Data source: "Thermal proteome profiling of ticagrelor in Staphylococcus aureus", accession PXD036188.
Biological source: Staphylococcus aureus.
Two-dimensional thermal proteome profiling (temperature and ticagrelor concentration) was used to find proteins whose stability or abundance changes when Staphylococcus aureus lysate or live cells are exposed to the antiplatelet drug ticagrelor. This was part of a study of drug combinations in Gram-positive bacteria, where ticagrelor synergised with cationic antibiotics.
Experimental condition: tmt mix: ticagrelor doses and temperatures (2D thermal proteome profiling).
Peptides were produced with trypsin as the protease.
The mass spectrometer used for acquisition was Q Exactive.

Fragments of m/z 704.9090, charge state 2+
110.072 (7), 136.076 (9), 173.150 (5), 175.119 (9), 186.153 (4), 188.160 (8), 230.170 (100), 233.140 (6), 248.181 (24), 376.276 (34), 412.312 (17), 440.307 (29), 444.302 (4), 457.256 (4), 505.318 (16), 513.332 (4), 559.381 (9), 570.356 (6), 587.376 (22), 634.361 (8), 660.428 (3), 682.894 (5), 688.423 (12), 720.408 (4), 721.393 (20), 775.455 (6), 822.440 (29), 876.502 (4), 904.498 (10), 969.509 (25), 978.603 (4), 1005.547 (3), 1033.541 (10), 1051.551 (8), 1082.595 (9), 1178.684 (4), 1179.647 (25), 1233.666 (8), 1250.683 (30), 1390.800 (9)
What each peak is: intact tag = 230.170 | y1 = 376.276 | a2 = 412.312 | b2 = 440.307 | y2 = 505.318 | a3 = 559.381 | b3 = 587.376 | y3 = 634.361 | a4 = 660.428 | b4 = 688.423 | y4 = 721.393 | b5 = 775.455 | y5 = 822.440 | a6 = 876.502 | b6 = 904.498 | y6 = 969.509 | a7 = 1005.547 | b7 = 1033.541 | y7 = 1082.595
Top candidate: (tmt)-PLFTSEEK(tmt) (confidence 0.99)
Modifications: a TMT 6/10/11-plex tag on the N-terminus and a TMT 6/10/11-plex tag on K8 | Error: +1.4 ppm | Cleavages seen: 7 of 7 | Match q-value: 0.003 | Source protein: Peptide methionine sulfoxide reductase MsrB (msrB, P65451) | Protein positions: 47-54 | Precursor neutral mass: 1407.803 Da | Stretches of unproven order: none